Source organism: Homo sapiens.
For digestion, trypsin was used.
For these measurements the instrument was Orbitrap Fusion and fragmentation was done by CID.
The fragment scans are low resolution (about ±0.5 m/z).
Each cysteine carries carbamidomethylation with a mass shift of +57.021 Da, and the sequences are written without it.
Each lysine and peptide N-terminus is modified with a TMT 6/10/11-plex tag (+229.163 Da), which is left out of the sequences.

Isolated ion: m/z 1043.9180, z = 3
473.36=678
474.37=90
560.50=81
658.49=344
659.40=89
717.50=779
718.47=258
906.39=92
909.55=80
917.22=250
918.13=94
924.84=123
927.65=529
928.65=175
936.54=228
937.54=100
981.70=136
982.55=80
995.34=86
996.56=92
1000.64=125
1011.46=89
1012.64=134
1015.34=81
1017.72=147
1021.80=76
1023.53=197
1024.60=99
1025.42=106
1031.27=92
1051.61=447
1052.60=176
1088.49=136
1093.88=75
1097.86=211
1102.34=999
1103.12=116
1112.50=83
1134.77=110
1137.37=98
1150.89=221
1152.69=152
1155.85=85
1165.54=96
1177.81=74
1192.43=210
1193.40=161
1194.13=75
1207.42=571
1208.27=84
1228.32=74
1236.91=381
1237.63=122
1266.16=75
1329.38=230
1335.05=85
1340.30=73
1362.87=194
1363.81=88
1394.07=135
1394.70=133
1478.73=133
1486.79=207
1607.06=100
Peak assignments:
473.36	y2 +PK
717.50	y4 +PF
927.65	y6 +PI
1097.86	y17++
1236.91	y19++ +YD
1394.70	y22++ +LSD
658.49	b4
936.54	b6 +YD
1051.61	b7 +D
1237.63	b8 +W
981.70	b15++
1102.34	b17++ +LQ
1150.89	b18++ +P
1207.42	b19++ +I
1329.38	b21++ +PF
909.55	y6-H2O
1031.27	y16-H2O++
1023.53	a7
474.37	y2 iso1
659.40	b4 iso1
718.47	y4 iso1
928.65	y6 iso1
937.54	b6 iso1
1052.60	b7 iso1
Top candidate: LLSDYDDWRPSLASLLQPIPFPK
Confidence in the match: 99%
PTMs: only the fixed ones
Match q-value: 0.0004
Protein's organism: Homo sapiens
Neutral mass: 3128.732 Da